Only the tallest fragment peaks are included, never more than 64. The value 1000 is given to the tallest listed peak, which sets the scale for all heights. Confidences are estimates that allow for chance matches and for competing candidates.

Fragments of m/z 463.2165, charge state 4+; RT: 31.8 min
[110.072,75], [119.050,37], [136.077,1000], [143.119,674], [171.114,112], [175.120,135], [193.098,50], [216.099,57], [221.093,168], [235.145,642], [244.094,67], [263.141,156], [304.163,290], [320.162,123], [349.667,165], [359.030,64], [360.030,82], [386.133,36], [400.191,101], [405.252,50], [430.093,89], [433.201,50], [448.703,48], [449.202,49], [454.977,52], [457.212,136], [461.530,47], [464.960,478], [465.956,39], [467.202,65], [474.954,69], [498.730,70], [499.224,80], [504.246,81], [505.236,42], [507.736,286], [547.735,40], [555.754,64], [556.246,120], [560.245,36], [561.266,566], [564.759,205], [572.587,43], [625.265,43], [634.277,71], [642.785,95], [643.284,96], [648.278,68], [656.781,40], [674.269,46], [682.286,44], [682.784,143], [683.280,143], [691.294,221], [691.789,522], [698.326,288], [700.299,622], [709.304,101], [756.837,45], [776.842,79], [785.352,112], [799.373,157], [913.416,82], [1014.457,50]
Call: VYGIDSSNTNTHGAEER 99%
Modifications: none
Calculated mass: 1848.8238 Da
Intensity explained: 72%
Backbone bonds with an ion: 12 of 16
Protein: Probable methyltransferase-like protein 25 (METTL25, Q8N6Q8)
Protein positions: 200-216
Species: Homo sapiens
Annotated peaks: imm. H = 110.072; imm. Y = 136.077; int(GI-CO) = 143.119; int(GI) = 171.114; y1 = 175.120; int(YG-CO) = 193.098; int(NT) = 216.099; int(YG) = 221.093; a2 = 235.145; b2 = 263.141; y2 = 304.163; b3 = 320.162; y6++ = 349.667; y7++ = 400.191; y8-NH3++ = 448.703; y8-NH3++ isotope = 449.202; y8++ = 457.212; y9-H2O++ = 498.730; y9-NH3++ = 499.224; y4 = 504.246; y9++ = 507.736; y10-H2O++ = 555.754; y10-NH3++ = 556.246; y5 = 561.266; y10++ = 564.759; y12-H2O++ = 642.785; y12-H2O++ isotope = 643.284; y6 = 698.326; y13-H2O++ = 700.299; y13++ = 709.304; y14-H2O++ = 756.837; y15-H2O++ = 785.352; y7 = 799.373; y8 = 913.416; y9 = 1014.457

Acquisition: Material from Homo sapiens was analysed. The protein sample was treated with trypsin for digestion. Fragmentation was carried out by HCD.